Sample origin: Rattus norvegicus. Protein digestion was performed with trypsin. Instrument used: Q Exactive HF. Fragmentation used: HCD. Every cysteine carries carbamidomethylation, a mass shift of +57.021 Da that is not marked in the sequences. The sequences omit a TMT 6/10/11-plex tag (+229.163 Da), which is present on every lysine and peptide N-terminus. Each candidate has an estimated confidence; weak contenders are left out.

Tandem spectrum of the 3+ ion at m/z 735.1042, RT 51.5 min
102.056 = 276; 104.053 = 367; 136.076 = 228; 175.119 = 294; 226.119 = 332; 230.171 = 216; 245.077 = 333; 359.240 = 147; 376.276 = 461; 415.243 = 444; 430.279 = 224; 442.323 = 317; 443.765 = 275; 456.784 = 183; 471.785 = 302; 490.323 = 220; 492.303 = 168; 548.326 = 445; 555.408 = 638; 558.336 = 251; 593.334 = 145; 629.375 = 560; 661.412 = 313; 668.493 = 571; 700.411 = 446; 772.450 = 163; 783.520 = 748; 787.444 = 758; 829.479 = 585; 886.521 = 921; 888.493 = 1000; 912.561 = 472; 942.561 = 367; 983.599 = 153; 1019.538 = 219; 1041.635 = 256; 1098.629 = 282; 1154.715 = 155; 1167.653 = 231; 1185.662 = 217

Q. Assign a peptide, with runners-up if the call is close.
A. FLPGQGLVLYPQIGDK (confidence 99%)

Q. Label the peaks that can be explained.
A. Imm-Y = 136.076 | cleaved tag = 230.171 | y1 = 376.276 | y6^2 = 443.765 | b2 = 490.323 | y3 = 548.326 | y4 = 661.412 | b5 = 772.450 | b6 = 829.479 | y6 = 886.521 | b7 = 942.561 | b8 = 1041.635 | b9 = 1154.715
Probably co-isolated: IVILDEADSMTSAAQAALR (3+, m/z 735.40): y1 = 175.119 | y3 = 359.240 | y4 = 430.279 | b2 = 442.323 | b3 = 555.408 | y5 = 558.336 | y6 = 629.375 | b4 = 668.493 | y7 = 700.411 | b5 = 783.520 | y8 = 787.444 | y9 = 888.493 | b6 = 912.561 | b7 = 983.599 | y10 = 1019.538 | b8 = 1098.629 | b9 = 1185.662